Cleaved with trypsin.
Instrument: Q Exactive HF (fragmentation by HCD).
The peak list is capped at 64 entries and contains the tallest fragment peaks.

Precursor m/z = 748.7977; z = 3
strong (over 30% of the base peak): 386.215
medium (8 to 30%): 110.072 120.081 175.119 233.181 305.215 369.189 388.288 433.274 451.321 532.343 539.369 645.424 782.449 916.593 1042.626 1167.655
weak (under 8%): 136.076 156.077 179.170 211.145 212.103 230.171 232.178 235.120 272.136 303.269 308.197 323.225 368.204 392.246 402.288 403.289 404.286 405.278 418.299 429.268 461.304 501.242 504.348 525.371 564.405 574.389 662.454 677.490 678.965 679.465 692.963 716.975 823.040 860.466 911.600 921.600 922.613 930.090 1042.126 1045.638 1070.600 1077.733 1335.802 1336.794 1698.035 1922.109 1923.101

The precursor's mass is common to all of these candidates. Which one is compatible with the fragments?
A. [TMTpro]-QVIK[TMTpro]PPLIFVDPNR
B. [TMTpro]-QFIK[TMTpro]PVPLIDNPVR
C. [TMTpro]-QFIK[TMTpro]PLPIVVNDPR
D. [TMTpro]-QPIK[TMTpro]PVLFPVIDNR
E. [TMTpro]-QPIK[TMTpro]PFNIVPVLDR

The peptide is [TMTpro]-QVIK[TMTpro]PPLIFVDPNR (A).

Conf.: almost certain, 99%
Labelled peaks:
120.081	immonium F
175.119	y1
211.145	int. PL
212.103	int. PN
272.136	y2-NH3
305.215	intact tag
308.197	int. PPL
368.204	y3-H2O
369.189	y3-NH3
386.215	y3
405.278	a1
433.274	b1
501.242	y4
504.348	a2
532.343	b2
539.369	b4++
645.424	b3
692.963	b7++
823.040	b9++
860.466	y7
930.090	b11++
1070.600	y9
1077.733	b4
1167.655	y10